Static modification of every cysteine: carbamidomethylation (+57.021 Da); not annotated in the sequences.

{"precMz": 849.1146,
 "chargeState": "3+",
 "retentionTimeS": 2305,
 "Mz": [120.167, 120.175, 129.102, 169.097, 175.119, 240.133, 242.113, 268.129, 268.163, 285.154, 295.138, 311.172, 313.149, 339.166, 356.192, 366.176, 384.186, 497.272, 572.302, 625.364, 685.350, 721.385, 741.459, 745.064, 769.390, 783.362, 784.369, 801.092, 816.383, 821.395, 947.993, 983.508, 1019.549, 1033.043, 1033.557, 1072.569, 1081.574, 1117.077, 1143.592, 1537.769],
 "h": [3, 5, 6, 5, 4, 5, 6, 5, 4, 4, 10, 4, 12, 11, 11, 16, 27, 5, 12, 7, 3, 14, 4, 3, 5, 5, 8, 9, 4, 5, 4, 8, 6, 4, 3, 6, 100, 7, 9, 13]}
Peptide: SGPAAPVASAAKPAPEPPKPTSSSSQK
Est. probability: 90%
Formula: C110H181N31O38
Calculated mass: 2544.3184 Da
Precursor mass error: +1.4 ppm
Share of listed intensity explained: 77%
Bond coverage: 11 of 26
Stretches of unproven order: S1-G2, S9-K12, P13-A14, P15-E16, P17-K19, P20-K27
Explained peaks: 821.395 -> y8, 1143.592 -> y11, 572.302 -> y11 2+, 685.350 -> y13 2+, 1537.769 -> y15, 769.390 -> y15 2+, 947.993 -> y19 2+, 983.508 -> y20 2+, 1033.043 -> y21 2+, 1081.574 -> y22 2+, 1117.077 -> y23 2+, 801.092 -> y25 3+, 242.113 -> b3, 313.149 -> b4, 384.186 -> b5, 129.102 -> y1-H2O, 1072.569 -> y22-H2O 2+, 295.138 -> b4-H2O, 366.176 -> b5-H2O, 285.154 -> a4, 356.192 -> a5, 169.097 -> int. PA, 240.133 -> int. PAA, 268.163 -> int. APV, 497.272 -> int. PVASAA

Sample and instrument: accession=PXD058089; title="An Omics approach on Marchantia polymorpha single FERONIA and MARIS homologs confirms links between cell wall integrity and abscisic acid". The sample analysed here came from Marchantia polymorpha. Experimental condition: run type: fraction series; material: thallus with rhizoids; pooled conditions: Tak-1, Tak-2, Mpfer-1, Mpmri-1; extract: strong cation exchange fractionation; fraction: SCX fraction 7. Protease used: trypsin. Spectra were acquired by HCD fragmentation; the instrument was Q Exactive Plus.